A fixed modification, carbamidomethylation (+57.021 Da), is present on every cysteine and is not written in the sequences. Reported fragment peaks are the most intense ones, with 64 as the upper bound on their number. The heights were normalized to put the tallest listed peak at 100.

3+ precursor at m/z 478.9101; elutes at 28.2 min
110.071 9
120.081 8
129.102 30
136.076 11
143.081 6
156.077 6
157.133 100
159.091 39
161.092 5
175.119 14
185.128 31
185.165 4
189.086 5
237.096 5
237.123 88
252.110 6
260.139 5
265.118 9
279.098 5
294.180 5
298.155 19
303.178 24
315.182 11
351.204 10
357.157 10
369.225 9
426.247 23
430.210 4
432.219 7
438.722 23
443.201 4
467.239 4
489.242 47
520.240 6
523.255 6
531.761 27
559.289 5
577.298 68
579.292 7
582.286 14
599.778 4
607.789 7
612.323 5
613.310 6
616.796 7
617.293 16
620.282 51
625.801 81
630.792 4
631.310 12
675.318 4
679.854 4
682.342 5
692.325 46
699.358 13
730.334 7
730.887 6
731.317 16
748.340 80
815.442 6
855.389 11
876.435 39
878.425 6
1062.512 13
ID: ALSTWKQMGEQR, 0.99
Calculated mass: 1433.7085 Da
Intensity explained: 58%
Protein match: Purine nucleoside phosphorylase (PNP, P00491)
Organism: Homo sapiens
Precursor neutral mass: 1433.708 Da
Peak identities:
mz,ion
157.133,a2
625.801,y10++
748.340,y6
620.282,y5
489.242,y4
159.091,W immonium
876.435,y7
185.128,b2
531.761,y8++
303.178,y2
438.722,y7++
617.293,y10-NH3++
731.317,y6-NH3
175.119,y1
582.286,y9++
1062.512,y8
315.182,internal WK
730.334,y6-H2O
616.796,y10-H2O++
432.219,y3
815.442,b7
559.289,b5
682.342,y11++
161.092,internal ST-CO
189.086,internal ST
430.210,y7-NH3++

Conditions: Taxon: Homo sapiens. Sample details: strain: HAP1; material: cells; genotype: ADO knockout, transfected with JUNB-FLAG plasmid; health: chronic myelogenous leukemia derived cell line; treatment: non-targeting control siRNA; dose: 25 nM siRNA; medium: IMDM; extract: JUNB-FLAG immunoprecipitation (Flag-Trap), Arg-C digest. Mass spectrometer: Orbitrap Eclipse. Fragmentation method: HCD.